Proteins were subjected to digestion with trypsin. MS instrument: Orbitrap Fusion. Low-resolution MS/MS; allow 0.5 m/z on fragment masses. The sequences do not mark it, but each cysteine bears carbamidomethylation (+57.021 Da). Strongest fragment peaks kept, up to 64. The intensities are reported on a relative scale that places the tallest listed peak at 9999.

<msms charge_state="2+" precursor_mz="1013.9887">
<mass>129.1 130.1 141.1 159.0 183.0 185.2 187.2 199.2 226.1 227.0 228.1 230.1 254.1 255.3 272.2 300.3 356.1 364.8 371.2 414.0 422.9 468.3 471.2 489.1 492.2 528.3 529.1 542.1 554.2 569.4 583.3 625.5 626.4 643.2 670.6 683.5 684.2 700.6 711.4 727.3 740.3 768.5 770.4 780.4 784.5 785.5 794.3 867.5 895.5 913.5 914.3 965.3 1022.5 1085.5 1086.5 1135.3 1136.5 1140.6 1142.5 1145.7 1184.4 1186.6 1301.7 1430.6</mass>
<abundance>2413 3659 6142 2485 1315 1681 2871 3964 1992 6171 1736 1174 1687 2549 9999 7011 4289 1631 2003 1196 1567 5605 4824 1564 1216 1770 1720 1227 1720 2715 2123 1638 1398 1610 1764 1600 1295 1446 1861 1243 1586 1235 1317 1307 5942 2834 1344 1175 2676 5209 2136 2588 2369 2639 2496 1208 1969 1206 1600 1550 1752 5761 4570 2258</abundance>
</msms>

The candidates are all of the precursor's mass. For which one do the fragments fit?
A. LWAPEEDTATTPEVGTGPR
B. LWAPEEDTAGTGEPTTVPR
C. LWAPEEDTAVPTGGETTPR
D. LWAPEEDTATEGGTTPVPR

D
Matching b and y ions: 10 for A, 10 for B, 9 for C and 14 for D.

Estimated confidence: 99%
Peak identities: 159.0: imm W | 254.1: y2-18 | 255.3: y2-17 | 272.2: y2 or a2 | 300.3: b2 | 371.2: b3 or y3 | 468.3: y4 or b4 | 569.4: y5 | 727.3: y7 | 780.4: y15^2 | 784.5: y8 | 785.5: y8 iso1 | 895.5: y9-18 | 913.5: y9 | 1085.5: y11 | 1186.6: y12 | 1301.7: y13 | 1430.6: y14